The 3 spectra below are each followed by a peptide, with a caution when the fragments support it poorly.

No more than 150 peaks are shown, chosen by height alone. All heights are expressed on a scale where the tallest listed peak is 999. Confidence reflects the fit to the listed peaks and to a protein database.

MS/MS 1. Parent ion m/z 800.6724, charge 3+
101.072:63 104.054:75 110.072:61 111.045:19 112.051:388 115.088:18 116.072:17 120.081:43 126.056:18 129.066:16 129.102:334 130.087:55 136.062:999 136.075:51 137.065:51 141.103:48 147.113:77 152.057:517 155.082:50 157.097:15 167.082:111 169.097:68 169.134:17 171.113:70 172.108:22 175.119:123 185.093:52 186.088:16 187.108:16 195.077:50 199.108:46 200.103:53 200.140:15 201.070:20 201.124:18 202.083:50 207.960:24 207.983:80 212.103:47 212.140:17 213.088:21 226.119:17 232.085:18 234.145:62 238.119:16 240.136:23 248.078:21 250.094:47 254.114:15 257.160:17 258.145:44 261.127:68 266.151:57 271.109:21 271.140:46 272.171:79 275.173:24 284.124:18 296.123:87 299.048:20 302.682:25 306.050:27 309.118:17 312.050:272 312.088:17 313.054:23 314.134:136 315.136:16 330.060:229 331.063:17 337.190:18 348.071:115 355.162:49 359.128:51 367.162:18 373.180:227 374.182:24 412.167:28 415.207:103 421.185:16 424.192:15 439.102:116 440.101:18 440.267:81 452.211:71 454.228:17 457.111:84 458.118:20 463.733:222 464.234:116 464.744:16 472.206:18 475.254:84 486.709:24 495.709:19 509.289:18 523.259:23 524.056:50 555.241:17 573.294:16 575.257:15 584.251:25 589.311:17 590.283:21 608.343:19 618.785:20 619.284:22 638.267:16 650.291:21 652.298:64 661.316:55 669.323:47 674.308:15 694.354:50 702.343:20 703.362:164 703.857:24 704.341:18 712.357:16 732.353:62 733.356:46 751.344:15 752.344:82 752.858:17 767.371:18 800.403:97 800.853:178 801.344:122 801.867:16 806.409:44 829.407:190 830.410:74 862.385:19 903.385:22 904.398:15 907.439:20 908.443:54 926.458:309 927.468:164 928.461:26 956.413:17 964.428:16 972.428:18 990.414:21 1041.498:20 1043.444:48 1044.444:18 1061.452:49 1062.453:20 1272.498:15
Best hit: MS[+79.9663]PNPEHGASAPTDPPAADAEQK isolated at M+2 (confidence 80%) or MSPNPEHGAS[+79.9663]APTDPPAADAEQK isolated at M+2 (confidence 20%)
Too few site-determining ions to place the modification firmly.
Protein match: Cyclin-dependent protein kinase complex component (NCU08772, Q1K4U8)
Location: 1-23
Precursor neutral mass: 2398.995 Da (M+2 peak)
Ion assignments (best match):
- imm(Q), 101.072
- imm(M), 104.054
- imm(H), 110.072
- y1-H2O, 129.102
- y1-NH3, 130.087
- y1, 147.113
- b2-H3PO4, 201.070
- internal PAA, 240.136
- y2-H2O, 257.160
- y2-NH3, 258.145
- internal PPA, 266.151
- y2, 275.173
- internal PTD-H2O, 296.123
- b2, 299.048
- internal PTD, 314.134
- internal PTD isotope, 315.136
- internal PPAA, 337.190
- internal PAAD, 355.162
- b4-H3PO4, 412.167
- y8^2+, 415.207
- internal PEHG, 421.185
- y9^2+, 463.733
- y9^2+ isotope, 464.234
- y4, 475.254
- b10-H3PO4^2+, 495.709
- internal PAADAE, 555.241
- internal PNPEH, 575.257
- y5, 590.283
- b6-H3PO4, 638.267
- y6, 661.316
- y7, 732.353
- y7 isotope, 733.356
- y8, 829.407
- y8 isotope, 830.410
- b9-H3PO4, 903.385
- y9-H2O, 908.443
- y9, 926.458
- y9 isotope, 927.468
- b10-H3PO4, 990.414
- y10, 1041.498
- b11-H3PO4, 1061.452
- b11-H3PO4 isotope, 1062.453

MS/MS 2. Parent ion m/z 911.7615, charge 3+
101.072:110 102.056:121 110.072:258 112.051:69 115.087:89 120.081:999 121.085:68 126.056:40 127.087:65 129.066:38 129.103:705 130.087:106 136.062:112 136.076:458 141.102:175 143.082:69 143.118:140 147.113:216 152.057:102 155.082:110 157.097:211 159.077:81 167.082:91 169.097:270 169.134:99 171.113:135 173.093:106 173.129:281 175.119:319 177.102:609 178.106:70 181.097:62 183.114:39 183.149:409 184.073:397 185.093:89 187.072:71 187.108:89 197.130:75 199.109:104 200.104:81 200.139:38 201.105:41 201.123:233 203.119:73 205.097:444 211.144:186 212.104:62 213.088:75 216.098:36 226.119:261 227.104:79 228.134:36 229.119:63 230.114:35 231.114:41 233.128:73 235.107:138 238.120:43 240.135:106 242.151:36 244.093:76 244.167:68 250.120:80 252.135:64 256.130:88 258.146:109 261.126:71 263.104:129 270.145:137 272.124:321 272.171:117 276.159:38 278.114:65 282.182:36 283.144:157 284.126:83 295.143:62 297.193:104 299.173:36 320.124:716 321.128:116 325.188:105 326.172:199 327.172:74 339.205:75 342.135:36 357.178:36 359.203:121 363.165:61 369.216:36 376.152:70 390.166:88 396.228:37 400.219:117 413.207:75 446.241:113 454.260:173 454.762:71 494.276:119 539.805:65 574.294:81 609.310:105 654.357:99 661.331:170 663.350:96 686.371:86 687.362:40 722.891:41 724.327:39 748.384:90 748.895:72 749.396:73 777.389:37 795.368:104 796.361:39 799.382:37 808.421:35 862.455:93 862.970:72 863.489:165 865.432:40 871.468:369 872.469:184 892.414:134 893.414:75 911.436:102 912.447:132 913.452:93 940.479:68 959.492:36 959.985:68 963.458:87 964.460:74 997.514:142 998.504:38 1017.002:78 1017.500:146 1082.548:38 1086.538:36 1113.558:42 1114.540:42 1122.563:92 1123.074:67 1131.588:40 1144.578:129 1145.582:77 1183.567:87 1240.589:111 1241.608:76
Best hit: GFDAPLDSTGLDATKFGS[+79.9663]PISQSPSR isolated at M+2 (confidence 90%)
Bonds covered: 7 of 25
Protein match: Spindle poison sensitivity protein Scp3 (NCU05007, Q7RWD0)
Location: 399-424
Precursor neutral mass: 2732.263 Da (M+2 peak)
Ion assignments:
- imm(Q), 101.072
- imm(F), 120.081
- imm(F) isotope, 121.085
- y1, 175.119
- a2, 177.102
- a2 isotope, 178.106
- b2, 205.097
- internal SPS, 272.124
- internal APL, 282.182
- internal DAP, 284.126
- b3, 320.124
- b3 isotope, 321.128
- internal PLD, 326.172
- internal PLD isotope, 327.172
- internal GLDA, 357.178
- y3, 359.203
- y5, 574.294
- y6, 661.331
- y13-H3PO4^2+, 687.362
- y8, 871.468
- y8 isotope, 872.469
- y9-H3PO4, 940.479
- y19-H3PO4^2+, 959.492
- y10-H3PO4, 997.514
- y20-H3PO4^2+, 1017.002
- y20-H3PO4^2+ isotope, 1017.500
- y11-H3PO4, 1144.578
- y11-H3PO4 isotope, 1145.582

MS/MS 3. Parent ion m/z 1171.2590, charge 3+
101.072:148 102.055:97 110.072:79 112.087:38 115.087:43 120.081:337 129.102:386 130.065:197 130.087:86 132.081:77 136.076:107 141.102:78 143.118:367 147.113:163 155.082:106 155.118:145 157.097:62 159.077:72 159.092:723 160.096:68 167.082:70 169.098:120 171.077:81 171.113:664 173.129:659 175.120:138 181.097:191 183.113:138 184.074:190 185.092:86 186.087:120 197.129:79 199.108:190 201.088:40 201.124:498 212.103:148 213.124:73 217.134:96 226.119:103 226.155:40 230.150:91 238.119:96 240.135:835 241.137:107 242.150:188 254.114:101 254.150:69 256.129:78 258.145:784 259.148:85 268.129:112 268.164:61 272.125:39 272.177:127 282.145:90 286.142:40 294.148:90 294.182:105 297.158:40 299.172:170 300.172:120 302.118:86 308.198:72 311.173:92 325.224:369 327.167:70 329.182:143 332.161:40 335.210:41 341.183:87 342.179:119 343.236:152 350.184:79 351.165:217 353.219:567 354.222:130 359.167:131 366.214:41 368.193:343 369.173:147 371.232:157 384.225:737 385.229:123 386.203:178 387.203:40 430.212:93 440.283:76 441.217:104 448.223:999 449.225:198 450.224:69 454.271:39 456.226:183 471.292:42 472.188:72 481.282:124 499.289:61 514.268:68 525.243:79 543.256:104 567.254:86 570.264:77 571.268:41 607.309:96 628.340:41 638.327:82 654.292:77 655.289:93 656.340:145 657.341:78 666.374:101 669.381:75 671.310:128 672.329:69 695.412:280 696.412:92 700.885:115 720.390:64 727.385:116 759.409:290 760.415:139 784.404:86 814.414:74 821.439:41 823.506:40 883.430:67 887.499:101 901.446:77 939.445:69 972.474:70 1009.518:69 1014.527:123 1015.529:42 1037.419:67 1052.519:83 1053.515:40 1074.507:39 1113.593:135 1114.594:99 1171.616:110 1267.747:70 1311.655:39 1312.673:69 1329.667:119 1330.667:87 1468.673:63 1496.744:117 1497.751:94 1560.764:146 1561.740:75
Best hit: GLSIQPPFNSLASSLVSEPSS[+79.9663]PSFIKPTIPGM[+15.9949]K isolated at M+2 (confidence 75%) or GLSIQPPFNSLASSLVSEPS[+79.9663]SPSFIKPTIPGM[+15.9949]K isolated at M+2 (confidence 5%)
Too few site-determining ions to place the modification firmly.
Precursor neutral mass: 3510.755 Da (M+2 peak)
Ion assignments (best match):
- imm(Q), 101.072
- imm(E), 102.055
- imm(F), 120.081
- y1-H2O, 129.102
- y1-NH3, 130.087
- a2, 143.118
- y1, 147.113
- b2, 171.113
- a3, 230.150
- b3-H2O, 240.135
- b3-H2O isotope, 241.137
- b3, 258.145
- b3 isotope, 259.148
- internal IPG, 268.164
- y2, 294.148
- internal PGM[+15.9949], 302.118
- internal SIQ-H2O, 311.173
- internal SIQ, 329.182
- internal PSF, 332.161
- internal PPF, 342.179
- a4, 343.236
- b4-H2O, 353.219
- b4-H2O isotope, 354.222
- b4, 371.232
- y4-CH4SO, 384.225
- y4-CH4SO isotope, 385.229
- internal NSLA, 386.203
- internal NSLA isotope, 387.203
- y4-H2O, 430.212
- y4, 448.223
- y4 isotope, 449.225
- y4 2nd isotope, 450.224
- internal PPFN, 456.226
- a5, 471.292
- b5-H2O, 481.282
- b5, 499.289
- internal PPFNS, 543.256
- internal PPFNSL, 656.340
- internal PPFNSL isotope, 657.341
- y12^2+, 666.374
- y7-CH4SO, 695.412
- y7-CH4SO isotope, 696.412
- y13-H3PO4^2+, 700.885
- y7, 759.409
- y7 isotope, 760.415
- y8-CH4SO, 823.506
- y8, 887.499
- y12-CH4SO, 1267.747

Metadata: Organism of origin: Neurospora crassa. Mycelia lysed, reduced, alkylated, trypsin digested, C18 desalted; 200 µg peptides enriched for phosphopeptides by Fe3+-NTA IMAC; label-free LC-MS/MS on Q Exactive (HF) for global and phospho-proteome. The peptides come from proteins digested with trypsin.